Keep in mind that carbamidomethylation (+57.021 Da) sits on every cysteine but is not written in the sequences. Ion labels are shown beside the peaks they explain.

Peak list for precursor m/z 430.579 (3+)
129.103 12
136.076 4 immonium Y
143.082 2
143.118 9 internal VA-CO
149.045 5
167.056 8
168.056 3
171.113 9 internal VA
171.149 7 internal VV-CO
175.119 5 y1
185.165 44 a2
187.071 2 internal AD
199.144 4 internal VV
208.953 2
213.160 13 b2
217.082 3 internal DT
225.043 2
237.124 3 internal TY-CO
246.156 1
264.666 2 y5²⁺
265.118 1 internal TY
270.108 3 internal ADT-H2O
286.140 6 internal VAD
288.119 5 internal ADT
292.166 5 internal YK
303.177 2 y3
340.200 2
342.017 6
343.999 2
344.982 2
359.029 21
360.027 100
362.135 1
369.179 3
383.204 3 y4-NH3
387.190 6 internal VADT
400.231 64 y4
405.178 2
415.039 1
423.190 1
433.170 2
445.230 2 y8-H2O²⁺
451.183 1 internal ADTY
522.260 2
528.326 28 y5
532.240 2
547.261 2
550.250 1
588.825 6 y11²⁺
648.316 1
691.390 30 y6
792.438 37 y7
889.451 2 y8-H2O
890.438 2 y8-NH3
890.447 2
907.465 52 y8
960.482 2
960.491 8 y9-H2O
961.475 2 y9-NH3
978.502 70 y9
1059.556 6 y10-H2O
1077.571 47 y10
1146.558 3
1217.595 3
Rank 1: LVVADTYKPAGR
Estimated confidence: 99%
Other candidates: none found
Modifications: none
Theoretical neutral mass: 1288.7139 Da
Bonds covered: 10 of 11
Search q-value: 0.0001
Protein match: Fatty acid synthase (LOC113498344, A0A7E5W0P0)
Protein positions: 2322-2333
Protein's organism: Trichoplusia ni
Neutral mass: 1288.715 Da

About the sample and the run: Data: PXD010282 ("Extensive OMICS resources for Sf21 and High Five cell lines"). Species listed for the study: Spodoptera frugiperda and Trichoplusia ni. The sample: strain: High Five; material: cells; extract: tryptic peptides, high pH reversed-phase prefractionated; method: MaxQuant Andromeda peak list, HCD FTMS. Protease used: trypsin. Processing: isotope clusters collapsed and converted to charge 1; other peaks left as measured.